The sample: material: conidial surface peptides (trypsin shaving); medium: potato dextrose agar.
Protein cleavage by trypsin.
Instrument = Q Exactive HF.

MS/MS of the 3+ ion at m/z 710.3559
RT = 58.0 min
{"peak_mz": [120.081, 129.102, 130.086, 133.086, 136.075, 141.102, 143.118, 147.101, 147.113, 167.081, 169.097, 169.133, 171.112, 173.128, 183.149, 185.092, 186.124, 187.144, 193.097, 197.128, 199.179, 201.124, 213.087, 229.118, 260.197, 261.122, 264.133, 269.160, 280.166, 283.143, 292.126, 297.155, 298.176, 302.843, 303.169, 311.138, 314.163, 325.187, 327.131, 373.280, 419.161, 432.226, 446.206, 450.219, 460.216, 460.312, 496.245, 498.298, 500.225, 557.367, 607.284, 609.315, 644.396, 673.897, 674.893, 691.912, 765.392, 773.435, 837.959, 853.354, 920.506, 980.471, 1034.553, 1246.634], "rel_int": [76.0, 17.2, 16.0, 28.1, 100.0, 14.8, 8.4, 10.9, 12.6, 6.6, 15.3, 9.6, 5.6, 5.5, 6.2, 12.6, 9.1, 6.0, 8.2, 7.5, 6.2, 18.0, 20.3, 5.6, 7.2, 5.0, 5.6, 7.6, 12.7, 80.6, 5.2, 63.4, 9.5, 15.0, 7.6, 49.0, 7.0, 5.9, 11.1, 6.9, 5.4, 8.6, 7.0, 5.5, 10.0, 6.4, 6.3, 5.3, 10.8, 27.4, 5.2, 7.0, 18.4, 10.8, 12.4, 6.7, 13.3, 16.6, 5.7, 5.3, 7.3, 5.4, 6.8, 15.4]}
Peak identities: {"147.113": "y1", "260.197": "y2", "373.280": "y3", "187.144": "y3++", "460.312": "y4", "557.367": "y5", "644.396": "y6", "773.435": "y7", "920.506": "y8", "1034.553": "y9", "1246.634": "y11", "311.138": "b2", "129.102": "y1-H2O", "130.086": "y1-NH3", "283.143": "a2", "141.102": "internal PA-CO", "167.081": "internal SP-H2O", "169.097": "internal PA", "173.128": "internal SL-CO", "185.092": "internal SP", "201.124": "internal SL", "213.087": "internal PD", "261.122": "internal YP", "264.133": "internal QY-CO", "280.166": "internal PSL-H2O", "292.126": "internal QY", "297.155": "internal PAQ", "298.176": "internal PSL", "327.131": "internal PDN", "460.216": "internal PAQY", "120.081": "immonium F", "136.075": "immonium Y"}
Call: FYIPAQYPDNFESPSLIK (0.99)
Modifications: none | Formula: C102H145N21O29 | Matched intensity: 72% | Bond coverage: 11 of 17 | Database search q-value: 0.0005 | Residues whose order the peaks leave open: F1-Y2, I3-Y7, P8-D9